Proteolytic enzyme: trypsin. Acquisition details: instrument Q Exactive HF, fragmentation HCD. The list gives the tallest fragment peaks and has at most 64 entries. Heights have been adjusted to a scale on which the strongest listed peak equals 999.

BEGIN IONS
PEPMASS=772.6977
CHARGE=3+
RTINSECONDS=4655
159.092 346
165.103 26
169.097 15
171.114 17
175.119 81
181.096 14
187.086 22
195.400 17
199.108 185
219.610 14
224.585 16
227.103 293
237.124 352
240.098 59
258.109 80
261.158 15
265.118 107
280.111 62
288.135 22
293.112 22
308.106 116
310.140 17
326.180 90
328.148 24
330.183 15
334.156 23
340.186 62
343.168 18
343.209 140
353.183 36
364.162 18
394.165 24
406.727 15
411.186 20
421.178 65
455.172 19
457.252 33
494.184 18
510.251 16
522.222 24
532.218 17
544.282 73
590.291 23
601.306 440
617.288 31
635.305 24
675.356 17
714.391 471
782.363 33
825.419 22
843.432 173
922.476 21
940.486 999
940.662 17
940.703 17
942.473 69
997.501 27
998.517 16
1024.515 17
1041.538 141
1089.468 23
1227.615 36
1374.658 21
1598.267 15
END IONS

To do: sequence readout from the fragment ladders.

The precursor, m/z 772.6977 with charge state 3+, has neutral mass 2315.071 Da.

The y ladder begins at 19.018 (water plus a proton) and is read from the C-terminus:
y1 175.119: +156.101 = R
y3 343.209: +168.090 = perhaps A + P (order unknown)
y4 457.252: +114.043 = N
y5 544.282: +87.030 = S
y6 601.306: +57.024 = G
y7 714.391: +113.085 = L/I
y8 843.432: +129.041 = E
y9 940.486: +97.054 = P
y10 1041.538: +101.052 = T
y11 1227.615: +186.077 = W
Spacing between the final y ion and MH+: 1088.46 = an unread stretch

From a start of one proton (1.007), the b ions read from the N-terminal end:
b2 265.118: +264.111 = perhaps T + Y (order unknown)
b3 394.165: +129.047 = E
b4 522.222: +128.057 = Q
b5 635.305: +113.083 = L/I
b6 782.363: +147.058 = F
b8 1089.468: +307.105 = perhaps C(+57.02) + F (order unknown)

These steps get as far as <264.111>EQLF<307.105>WTPELGSN<168.090>R, leaving the gaps open. Each L may be isoleucine.

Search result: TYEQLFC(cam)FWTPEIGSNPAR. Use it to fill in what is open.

- TY: calculated 264.111, observed 264.111
- C(cam)F: calculated 307.099, observed 307.105
- PA: calculated 168.090, observed 168.090
The whole peptide comes to 2315.068 Da, against 2315.071 measured.

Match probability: 99%
Fragment annotation: {"159.092": "imm(W)", "169.097": "int. PA", "171.114": "int. IG", "175.119": "y1", "181.096": "int. TP-H2O", "199.108": "int. TP", "227.103": "int. PE", "237.124": "a2", "240.098": "int. EQ-H2O", "258.109": "int. EQ", "261.158": "int. LF", "265.118": "b2", "280.111": "int. FC(cam)-CO", "288.135": "int. WT", "293.112": "int. YE", "308.106": "int. FC(cam)", "310.140": "int. TPE-H2O", "326.180": "y3-NH3", "328.148": "int. TPE", "334.156": "int. FW", "340.186": "int. PEI", "343.209": "y3", "394.165": "b3", "455.172": "int. FC(cam)F", "457.252": "y4", "494.184": "int. C(cam)FW", "522.222": "b4", "544.282": "y5", "601.306": "y6", "617.288": "b5-H2O", "635.305": "b5", "714.391": "y7", "782.363": "b6", "825.419": "y8-H2O", "843.432": "y8", "922.476": "y9-H2O", "940.486": "y9", "1024.515": "y10-NH3", "1041.538": "y10", "1089.468": "b8", "1227.615": "y11"}